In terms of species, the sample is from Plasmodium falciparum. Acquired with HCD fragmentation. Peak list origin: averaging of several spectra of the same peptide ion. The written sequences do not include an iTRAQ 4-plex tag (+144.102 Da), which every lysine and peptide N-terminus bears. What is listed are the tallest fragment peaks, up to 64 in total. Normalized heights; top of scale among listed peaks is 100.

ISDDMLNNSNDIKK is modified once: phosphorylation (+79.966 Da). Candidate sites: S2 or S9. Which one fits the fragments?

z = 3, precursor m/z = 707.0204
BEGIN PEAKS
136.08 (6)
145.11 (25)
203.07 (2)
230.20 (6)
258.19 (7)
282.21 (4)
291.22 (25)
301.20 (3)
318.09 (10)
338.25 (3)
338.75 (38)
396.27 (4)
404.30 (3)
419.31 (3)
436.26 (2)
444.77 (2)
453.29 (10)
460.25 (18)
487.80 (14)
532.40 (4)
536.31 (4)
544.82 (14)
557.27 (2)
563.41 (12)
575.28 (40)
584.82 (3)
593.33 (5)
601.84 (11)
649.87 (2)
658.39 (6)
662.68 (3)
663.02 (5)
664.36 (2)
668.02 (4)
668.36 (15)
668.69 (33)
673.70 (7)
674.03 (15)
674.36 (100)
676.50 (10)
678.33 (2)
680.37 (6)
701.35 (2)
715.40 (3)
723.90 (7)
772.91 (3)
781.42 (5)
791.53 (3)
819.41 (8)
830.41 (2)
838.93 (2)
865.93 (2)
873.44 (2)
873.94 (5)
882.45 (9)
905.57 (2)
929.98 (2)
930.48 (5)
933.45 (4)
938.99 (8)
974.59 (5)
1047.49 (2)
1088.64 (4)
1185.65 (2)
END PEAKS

It is on S9, making the peptide ISDDMLNNS(+79.97)NDIKK. There is a fit between b3 at 460.25, b4 at 575.28 and b6 at 819.41 and S9, and none between b3 at 460.25, b4 at 575.28 and b6 at 819.41 and S2.

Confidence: 0.99
Ion assignments: 291.22 y1, 563.41 y2, 282.21 y2++, 676.50 y3, 338.75 y3++, 791.53 y4, 396.27 y4++, 905.57 y5, 453.29 y5++, 830.41 y11++, 258.19 b1, 460.25 b3, 575.28 b4, 819.41 b6, 933.45 b7, 1047.49 b8, 444.77 y5-NH3++, 974.59 y6-H3PO4, 487.80 y6-H3PO4++, 1088.64 y7-H3PO4, 544.82 y7-H3PO4++, 601.84 y8-H3PO4++, 658.39 y9-H3PO4++, 723.90 y10-H3PO4++, 781.42 y11-H3PO4++, 838.93 y12-H3PO4++, 882.45 y13-H3PO4++, 557.27 b4-H2O, 865.93 b13-H3PO4++, 230.20 a1, 674.36 prec-H3PO4+++, 701.35 prec-NH3+++, 203.07 SD internal, 318.09 SDD internal, 145.11 tag ion